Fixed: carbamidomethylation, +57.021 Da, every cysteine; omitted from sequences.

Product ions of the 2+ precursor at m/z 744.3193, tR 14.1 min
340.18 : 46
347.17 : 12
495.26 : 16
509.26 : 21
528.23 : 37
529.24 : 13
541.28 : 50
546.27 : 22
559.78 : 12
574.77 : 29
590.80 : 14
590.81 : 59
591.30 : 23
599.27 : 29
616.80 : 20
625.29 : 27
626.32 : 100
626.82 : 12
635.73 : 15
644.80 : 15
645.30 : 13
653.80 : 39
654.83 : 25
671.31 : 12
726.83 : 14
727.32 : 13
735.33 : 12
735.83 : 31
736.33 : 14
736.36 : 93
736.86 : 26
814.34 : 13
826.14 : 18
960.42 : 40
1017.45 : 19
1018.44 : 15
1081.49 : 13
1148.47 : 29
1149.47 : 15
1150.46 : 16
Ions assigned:
ion	m/z
y3 +TGY	340.18
y5 +GM	528.23
y6 +A	599.27
y7 +Q	727.32
y8 +S	814.34
b5	546.27
b10	960.42
b11 +G	1017.45
b11^2	509.26
b12 +M	1148.47
b12^2	574.77
b13^2 +T	625.29
b14^2 +G	653.80
y11-17	1081.49
parent-18^2	735.33
b11 M+1	1018.44
b12 M+1	1149.47
Sequence: MGSNRGASQAGMTGY - 0.99
Mods: none
Elemental formula: C58H94N20O22S2
Precursor error: -3.5 ppm
Backbone bonds with an ion: 9 of 14
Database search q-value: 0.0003
Protein: Transgelin (TAGLN, Q01995)
Taxon: Homo sapiens
Specificity: one end was not made by the enzyme

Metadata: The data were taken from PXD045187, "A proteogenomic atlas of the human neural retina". Sample source (organism): Homo sapiens. Sample conditions: material: neural retina; clinical group: healthy (no visual impairment). Enzyme used for proteolysis: chymotrypsin. Spectra were acquired on timsTOF Pro 2. The fragment scans are low resolution (about ±0.5 m/z).